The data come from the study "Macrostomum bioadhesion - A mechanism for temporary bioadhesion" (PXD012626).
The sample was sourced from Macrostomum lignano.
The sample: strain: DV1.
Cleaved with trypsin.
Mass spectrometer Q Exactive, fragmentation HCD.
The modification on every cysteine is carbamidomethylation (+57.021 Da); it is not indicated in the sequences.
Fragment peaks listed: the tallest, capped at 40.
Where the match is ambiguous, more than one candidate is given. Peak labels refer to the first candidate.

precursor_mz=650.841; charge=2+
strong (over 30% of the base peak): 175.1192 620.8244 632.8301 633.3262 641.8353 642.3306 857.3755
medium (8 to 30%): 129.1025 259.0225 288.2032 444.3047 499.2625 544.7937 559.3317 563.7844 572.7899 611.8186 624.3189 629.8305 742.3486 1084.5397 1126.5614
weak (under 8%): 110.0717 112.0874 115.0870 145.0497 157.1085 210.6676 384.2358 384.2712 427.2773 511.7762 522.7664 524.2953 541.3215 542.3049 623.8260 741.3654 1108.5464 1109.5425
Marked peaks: 175.1192 is y1, 642.3306 is precursor-17(2+), 641.8353 is precursor-18(2+), 857.3755 is b7, 742.3486 is b6, 444.3047 is y3, 563.7844 is b9(2+), 559.3317 is y4, 499.2625 is b4, 1126.5614 is b9, 427.2773 is y3-17, 157.1085 is y1-18, 112.0874 is immonium R-17, 542.3049 is y4-17, 384.2358 is b3, 1109.5425 is b9-17, 541.3215 is y4-18, 1108.5464 is b9-18
ID: LNRDQDDLRR (0.99)
Modified residues: none
Theoretical neutral mass: 1299.6644 Da
Explained intensity: 58%
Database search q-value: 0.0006
Measured neutral mass: 1299.667 Da